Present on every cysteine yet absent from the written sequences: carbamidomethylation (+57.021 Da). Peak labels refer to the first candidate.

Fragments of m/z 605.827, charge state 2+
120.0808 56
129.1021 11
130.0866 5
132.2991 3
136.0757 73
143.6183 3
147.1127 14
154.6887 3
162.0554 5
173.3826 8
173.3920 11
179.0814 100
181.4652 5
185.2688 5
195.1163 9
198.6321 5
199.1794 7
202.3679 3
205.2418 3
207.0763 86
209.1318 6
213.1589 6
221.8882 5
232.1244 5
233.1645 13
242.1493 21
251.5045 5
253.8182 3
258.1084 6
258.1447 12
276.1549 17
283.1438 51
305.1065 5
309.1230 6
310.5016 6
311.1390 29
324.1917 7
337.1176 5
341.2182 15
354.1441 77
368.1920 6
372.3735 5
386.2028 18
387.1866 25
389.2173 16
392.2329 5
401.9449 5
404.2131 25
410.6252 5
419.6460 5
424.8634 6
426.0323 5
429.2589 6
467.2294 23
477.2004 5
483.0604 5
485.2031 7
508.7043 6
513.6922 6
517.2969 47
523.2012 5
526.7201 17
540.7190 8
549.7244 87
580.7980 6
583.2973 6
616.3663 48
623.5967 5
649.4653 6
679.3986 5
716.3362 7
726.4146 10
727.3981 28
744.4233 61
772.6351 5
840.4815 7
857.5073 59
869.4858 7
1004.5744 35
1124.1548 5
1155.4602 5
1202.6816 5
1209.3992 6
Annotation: 147.1127 is y1, 276.1549 is y2, 404.2131 is y3, 517.2969 is y4, 616.3663 is y5, 744.4233 is y6, 857.5073 is y7, 429.2589 is y7++, 1004.5744 is y8, 207.0763 is b1, 354.1441 is b2, 467.2294 is b3, 129.1021 is y1-H2O, 130.0866 is y1-NH3, 258.1447 is y2-H2O, 386.2028 is y3-H2O, 387.1866 is y3-NH3, 726.4146 is y6-H2O, 727.3981 is y6-NH3, 840.4815 is y7-NH3, 179.0814 is a1, 213.1589 is internal-VL, 242.1493 is internal-LQ, 258.1084 is internal-QE, 341.2182 is internal-LQV, 389.2173 is internal-FLQ, 120.0808 is F immonium, 136.0757 is Y immonium
Interpretation: (carb)-YFLQVLQEK
Reliability: 0.85
Modifications: carbamylation on the N-terminus
Molecular formula: C57H87N13O16
Calculated mass: 1209.6394 Da
Share of listed intensity explained: 66%
Bonds covered: 8 of 8
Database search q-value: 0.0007
Observed mass: 1209.639 Da
Order not fixed by the main ion series: none

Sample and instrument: Label-free metaproteomics of stool microbes from healthy volunteers and ulcerative colitis patients, run in parallel with 16S rRNA sequencing, to find proteins differing between the groups. A subset of samples was also enriched with a biotinylated fluorophosphonate probe to profile active serine hydrolases. Sample details: organism: human gut microbiota; material: fecal microbes (stool). Proteins were subjected to digestion with trypsin. Spectra were acquired by HCD fragmentation; the instrument was Orbitrap Fusion.